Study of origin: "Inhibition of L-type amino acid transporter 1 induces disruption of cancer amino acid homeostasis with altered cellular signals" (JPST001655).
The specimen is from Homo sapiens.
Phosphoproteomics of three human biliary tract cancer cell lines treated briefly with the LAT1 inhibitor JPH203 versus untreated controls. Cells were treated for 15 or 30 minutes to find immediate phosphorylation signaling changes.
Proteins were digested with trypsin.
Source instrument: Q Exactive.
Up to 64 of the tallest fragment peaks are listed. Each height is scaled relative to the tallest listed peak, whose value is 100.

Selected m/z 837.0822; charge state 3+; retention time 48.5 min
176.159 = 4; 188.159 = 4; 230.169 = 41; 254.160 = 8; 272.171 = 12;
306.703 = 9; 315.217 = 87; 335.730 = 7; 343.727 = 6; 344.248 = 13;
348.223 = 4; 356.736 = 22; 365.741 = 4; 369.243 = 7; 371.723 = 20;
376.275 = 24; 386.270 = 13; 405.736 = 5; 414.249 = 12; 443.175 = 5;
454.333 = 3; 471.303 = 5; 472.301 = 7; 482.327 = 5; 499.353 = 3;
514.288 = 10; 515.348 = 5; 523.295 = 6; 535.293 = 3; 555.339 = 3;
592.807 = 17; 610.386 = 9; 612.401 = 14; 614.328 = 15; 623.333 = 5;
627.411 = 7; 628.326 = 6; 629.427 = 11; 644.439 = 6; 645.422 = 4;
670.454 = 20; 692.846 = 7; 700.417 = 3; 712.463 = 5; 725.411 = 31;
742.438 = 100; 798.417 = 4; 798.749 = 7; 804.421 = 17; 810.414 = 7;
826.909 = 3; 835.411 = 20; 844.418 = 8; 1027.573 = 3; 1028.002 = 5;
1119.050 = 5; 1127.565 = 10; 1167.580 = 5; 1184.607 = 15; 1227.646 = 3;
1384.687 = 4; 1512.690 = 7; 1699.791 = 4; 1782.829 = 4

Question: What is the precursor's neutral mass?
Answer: In daltons, 2508.225, from (m/z − 1.00728) × 3.

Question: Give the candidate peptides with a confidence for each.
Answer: [TMT6plex]-RIQDPTEDAEAEDT[Phospho]PRK[TMT6plex] [99%]

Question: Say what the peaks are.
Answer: 376.28: y1, 629.43: y3, 315.22: y3++, 386.27: b1, 499.35: b2, 627.41: b3, 742.44: b4, 371.72: b4++, 535.29: b7++, 1184.61: b8, 592.81: b8++, 628.33: b9++, 1384.69: b10, 692.85: b10++, 1699.79: b13, 515.35: y2-NH3, 612.40: y3-NH3, 306.70: y3-NH3++, 712.46: y4-H3PO4, 356.74: y4-H3PO4++, 414.25: y5-H3PO4++, 1027.57: y7-H3PO4, 514.29: y7-H3PO4++, 1227.65: y9-H3PO4, 614.33: y9-H3PO4++, 835.41: y13-H3PO4++, 482.33: b2-NH3, 610.39: b3-NH3, 725.41: b4-NH3, 1167.58: b8-NH3, 1782.83: b14-H3PO4, 804.42: p-H3PO4+++, 254.16: internal PR, 443.18: internal DPTE, 230.17: cleaved tag

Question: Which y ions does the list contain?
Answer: y1 and y3.

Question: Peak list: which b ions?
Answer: b1, b2, b3, b4, b7, b8, b9, b10 and b13.